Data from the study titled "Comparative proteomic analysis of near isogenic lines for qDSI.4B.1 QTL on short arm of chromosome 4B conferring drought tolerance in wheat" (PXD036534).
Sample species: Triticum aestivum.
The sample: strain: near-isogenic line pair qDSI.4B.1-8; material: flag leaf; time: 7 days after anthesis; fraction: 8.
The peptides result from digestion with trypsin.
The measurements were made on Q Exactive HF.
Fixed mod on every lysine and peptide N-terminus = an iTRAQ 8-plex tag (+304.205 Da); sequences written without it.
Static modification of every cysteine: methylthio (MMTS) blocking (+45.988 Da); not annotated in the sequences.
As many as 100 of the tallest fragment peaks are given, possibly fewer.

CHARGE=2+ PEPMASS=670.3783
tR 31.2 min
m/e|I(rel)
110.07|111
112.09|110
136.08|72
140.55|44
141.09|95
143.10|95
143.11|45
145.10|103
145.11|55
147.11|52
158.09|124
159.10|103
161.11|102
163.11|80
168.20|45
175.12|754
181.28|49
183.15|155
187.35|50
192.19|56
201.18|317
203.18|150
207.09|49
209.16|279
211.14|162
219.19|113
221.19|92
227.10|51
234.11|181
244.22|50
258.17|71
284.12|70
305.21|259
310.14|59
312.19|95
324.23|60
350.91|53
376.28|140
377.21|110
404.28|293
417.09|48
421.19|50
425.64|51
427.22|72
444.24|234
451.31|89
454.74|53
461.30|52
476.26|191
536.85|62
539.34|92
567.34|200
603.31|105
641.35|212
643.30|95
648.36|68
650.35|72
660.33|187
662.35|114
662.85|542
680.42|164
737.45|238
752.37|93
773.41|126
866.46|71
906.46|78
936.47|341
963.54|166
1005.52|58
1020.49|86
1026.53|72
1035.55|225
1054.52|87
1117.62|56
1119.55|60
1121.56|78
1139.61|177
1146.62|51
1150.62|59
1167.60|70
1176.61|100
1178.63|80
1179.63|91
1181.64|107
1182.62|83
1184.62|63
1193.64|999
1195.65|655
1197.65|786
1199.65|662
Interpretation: VYLGPETTR [0.99]
PTMs: only the fixed ones
Calculated mass: 1338.7450 Da
Backbone bonds with an ion: 6 of 8
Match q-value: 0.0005
Order not fixed by the main ion series: P5-E6
Fragment annotation: 175.12 (y1), 377.21 (y3), 603.31 (y5), 660.33 (y6), 773.41 (y7), 936.47 (y8), 404.28 (b1), 567.34 (b2), 680.42 (b3), 737.45 (b4), 963.54 (b6), 158.09 (y1-NH3), 643.30 (y6-NH3), 376.28 (a1), 539.34 (a2), 284.12 (int GPE), 112.09 (Imm-R-NH3), 136.08 (Imm-Y), 305.21 (cleaved tag)